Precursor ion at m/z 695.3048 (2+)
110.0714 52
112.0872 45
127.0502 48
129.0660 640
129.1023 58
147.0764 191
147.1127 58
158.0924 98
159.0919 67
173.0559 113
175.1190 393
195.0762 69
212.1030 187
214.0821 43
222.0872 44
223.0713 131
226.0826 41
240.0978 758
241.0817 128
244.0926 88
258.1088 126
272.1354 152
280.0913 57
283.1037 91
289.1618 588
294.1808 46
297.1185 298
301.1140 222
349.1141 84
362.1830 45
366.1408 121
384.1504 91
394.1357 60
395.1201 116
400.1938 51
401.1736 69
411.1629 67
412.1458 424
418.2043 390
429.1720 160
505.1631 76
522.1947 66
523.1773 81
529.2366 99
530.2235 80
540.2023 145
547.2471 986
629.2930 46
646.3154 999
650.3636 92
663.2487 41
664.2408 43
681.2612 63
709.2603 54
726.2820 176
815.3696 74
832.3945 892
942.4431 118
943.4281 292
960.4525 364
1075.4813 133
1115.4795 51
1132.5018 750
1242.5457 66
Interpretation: EQGDQWVEENR (confidence 99%)
Mods: none
Theoretical neutral mass: 1388.5957 Da
Explained intensity: 77%
Source protein: Protein SEC13 homolog (LOC118275342, A0A2H1V4N6)
Order not fixed by the main ion series: E1-Q2
Labelled peaks:
646.3154: y5+
547.2471: y4+
832.3945: y6+
240.0978: b2-H2O+
1132.5018: y9+
289.1618: y2+
412.1458: b4-H2O+
175.1190: y1+
418.2043: y3+
960.4525: y7+
297.1185: b3-H2O+
943.4281: y7-NH3+
301.1140: internal QGD
726.2820: b6-H2O+
429.1720: internal QGDQ
272.1354: y2-NH3+
540.2023: b5-H2O+
1075.4813: y8+
241.0817: b2-NH3+
258.1088: b2+
942.4431: y7-H2O+
173.0559: internal GD
529.2366: y4-H2O+
158.0924: y1-NH3+
244.0926: internal DQ
530.2235: y4-NH3+
815.3696: y6-NH3+
401.1736: y3-NH3+
159.0919: W immonium
1242.5457: y10-H2O+
400.1938: y3-H2O+
1115.4795: y9-NH3+
629.2930: y5-NH3+
112.0872: R-NH3 immonium

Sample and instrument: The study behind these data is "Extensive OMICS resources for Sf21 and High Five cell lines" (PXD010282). The study covers Spodoptera frugiperda and Trichoplusia ni. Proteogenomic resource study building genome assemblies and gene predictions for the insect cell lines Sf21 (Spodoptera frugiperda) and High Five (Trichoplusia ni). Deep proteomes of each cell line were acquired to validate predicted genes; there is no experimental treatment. The sample: strain: Sf21; material: cells; extract: tryptic peptides, high pH reversed-phase prefractionated; method: MaxQuant Andromeda peak list, HCD FTMS. Cleaved with trypsin. Multiply charged fragments may be listed at their singly charged m/z, since the data were charge-deconvoluted.